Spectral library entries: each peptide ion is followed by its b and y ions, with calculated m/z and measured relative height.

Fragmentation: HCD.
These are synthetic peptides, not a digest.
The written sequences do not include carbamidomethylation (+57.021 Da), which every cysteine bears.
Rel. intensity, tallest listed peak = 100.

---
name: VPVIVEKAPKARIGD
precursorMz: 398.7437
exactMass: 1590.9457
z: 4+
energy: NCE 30
MZ: [134.045, 197.128, 296.197, 378.722, 409.281, 414.240, 432.926, 460.251, 465.949, 478.288, 498.300, 531.289, 542.809, 592.343, 648.885, 659.383, 698.420, 756.436, 827.473, 955.568, 1084.611, 1183.679]
RelativeIntensity: [2, 44, 2, 32, 7, 12, 4, 4, 3, 22, 48, 17, 24, 58, 100, 7, 36, 52, 19, 4, 5, 2]
assignment: ["y1", "b2", "b3", "y7 2+", "b4", "y8 2+", "y12 3+", "y4", "y13 3+", "y9 2+", "y14 3+", "y5", "y10 2+", "y11 2+", "y12 2+", "y6", "y13 2+", "y7", "y8", "y9", "y10", "y11"]

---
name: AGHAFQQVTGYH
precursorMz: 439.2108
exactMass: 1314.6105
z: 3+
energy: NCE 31
MZ: [129.066, 156.077, 239.108, 242.619, 266.125, 288.642, 306.648, 319.140, 337.162, 370.677, 376.162, 477.209, 484.230, 576.278, 594.283, 612.289, 704.336, 740.347]
RelativeIntensity: [7, 100, 7, 2, 20, 1, 26, 20, 30, 7, 30, 81, 28, 21, 3, 30, 4, 20]
assignment: ["b2", "y1", "y4 2+", "b5 2+", "b3", "y5 2+", "b6 2+", "y2", "b4", "b7 2+", "y3", "y4", "b5", "y5", "y10 2+", "b6", "y6", "b7"]

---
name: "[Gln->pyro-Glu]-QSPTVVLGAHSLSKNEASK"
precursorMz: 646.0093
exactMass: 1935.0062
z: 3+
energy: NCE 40
MZ: [147.113, 199.071, 234.145, 296.124, 305.182, 397.172, 434.225, 482.259, 496.240, 548.267, 550.788, 586.307, 614.818, 671.360, 676.362, 708.393, 720.894, 763.394, 765.414, 770.428, 820.952, 876.479, 963.511, 1100.569, 1228.628]
RelativeIntensity: [100, 17, 69, 22, 36, 68, 20, 3, 13, 30, 50, 11, 35, 42, 20, 6, 32, 40, 9, 8, 11, 27, 59, 22, 18]
assignment: ["y1", "b2", "y2", "b3", "y3", "b4", "y4", "y9 2+", "b5", "y5", "y10 2+", "y11 2+", "y12 2+", "y13 2+", "y6", "b7", "y14 2+", "y7", "b8", "y15 2+", "y16 2+", "y8", "y9", "y10", "y12"]

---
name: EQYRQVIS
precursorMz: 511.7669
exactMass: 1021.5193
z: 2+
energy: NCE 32
MZ: [106.050, 219.134, 258.108, 353.169, 402.704, 577.273, 602.362, 705.331, 765.425, 804.400, 917.484]
RelativeIntensity: [13, 15, 8, 19, 6, 11, 7, 49, 27, 100, 11]
assignment: ["y1", "y2", "b2", "b5 2+", "b6 2+", "b4", "y5", "b5", "y6", "b6", "b7"]